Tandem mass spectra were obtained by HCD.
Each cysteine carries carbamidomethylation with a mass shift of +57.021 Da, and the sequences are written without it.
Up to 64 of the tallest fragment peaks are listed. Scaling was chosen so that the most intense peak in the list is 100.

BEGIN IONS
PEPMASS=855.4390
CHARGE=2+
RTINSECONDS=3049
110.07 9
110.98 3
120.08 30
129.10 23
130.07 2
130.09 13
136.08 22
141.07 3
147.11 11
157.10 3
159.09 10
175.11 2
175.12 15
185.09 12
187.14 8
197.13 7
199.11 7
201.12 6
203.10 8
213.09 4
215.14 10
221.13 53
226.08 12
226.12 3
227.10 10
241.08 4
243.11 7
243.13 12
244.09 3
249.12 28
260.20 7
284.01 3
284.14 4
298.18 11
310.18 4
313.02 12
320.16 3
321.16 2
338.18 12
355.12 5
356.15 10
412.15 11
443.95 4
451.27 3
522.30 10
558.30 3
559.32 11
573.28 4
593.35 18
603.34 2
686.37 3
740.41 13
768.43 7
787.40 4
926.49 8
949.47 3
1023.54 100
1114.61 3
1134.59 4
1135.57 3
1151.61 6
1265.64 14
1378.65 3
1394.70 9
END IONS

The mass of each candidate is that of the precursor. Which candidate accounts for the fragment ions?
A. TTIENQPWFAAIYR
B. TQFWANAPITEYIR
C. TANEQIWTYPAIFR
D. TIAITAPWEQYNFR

(A)
Tally of matched b and y ions: 12 for A, 2 for B, 1 for C and 2 for D.

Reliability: high
Fragment matches:
* 120.08 = imm(F)
* 136.08 = imm(Y)
* 159.09 = imm(W)
* 175.11 = a2
* 175.12 = y1
* 185.09 = b2-H2O
* 187.14 = internal TI-CO
* 197.13 = internal TI-H2O
* 203.10 = b2
* 215.14 = internal TI
* 226.08 = internal EN-H2O
* 226.12 = internal QP
* 243.11 = internal NQ
* 243.13 = internal IE
* 244.09 = internal EN
* 284.14 = internal PW
* 298.18 = b3-H2O
* 321.16 = y2-NH3
* 338.18 = y2
* 451.27 = y3
* 522.30 = y4
* 573.28 = internal PWFAA
* 593.35 = y5
* 686.37 = internal PWFAAI
* 740.41 = y6
* 926.49 = y7
* 1023.54 = y8
* 1134.59 = y9-NH3
* 1151.61 = y9
* 1265.64 = y10
* 1394.70 = y11